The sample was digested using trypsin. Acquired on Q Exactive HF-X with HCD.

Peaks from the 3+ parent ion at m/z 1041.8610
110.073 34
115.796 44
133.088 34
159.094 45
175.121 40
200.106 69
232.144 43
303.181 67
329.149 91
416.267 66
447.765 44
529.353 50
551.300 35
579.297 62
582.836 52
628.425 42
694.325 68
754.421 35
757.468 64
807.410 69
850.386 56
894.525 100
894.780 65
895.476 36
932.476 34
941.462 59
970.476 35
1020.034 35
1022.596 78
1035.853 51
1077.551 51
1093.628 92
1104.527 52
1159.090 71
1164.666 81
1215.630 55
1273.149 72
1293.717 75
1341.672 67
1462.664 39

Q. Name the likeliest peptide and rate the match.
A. AQELHDLYDDSSLETLEAAQHEVIIAGR [99%]

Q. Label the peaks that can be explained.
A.
immonium H 110.073
y(1) 175.121
b(2) 200.106
y(2) 232.144
y(3) 303.181
b(3) 329.149
y(4) 416.267
y(8)^2 447.765
y(5) 529.353
a(5) 551.300
b(5) 579.297
y(11)^2 582.836
y(6) 628.425
b(6) 694.325
y(14)^2 754.421
y(7) 757.468
b(7) 807.410
b(15)-H2O^2 850.386
y(8) 894.525
y(25)^3 932.476
b(8) 970.476
y(19)^2 1020.034
y(9) 1022.596
prec-H2O^3 1035.853
y(20)^2 1077.551
y(10) 1093.628
y(21)^2 1159.090
y(11) 1164.666
y(22)^2 1215.630
y(23)^2 1273.149
y(12) 1293.717
y(24)^2 1341.672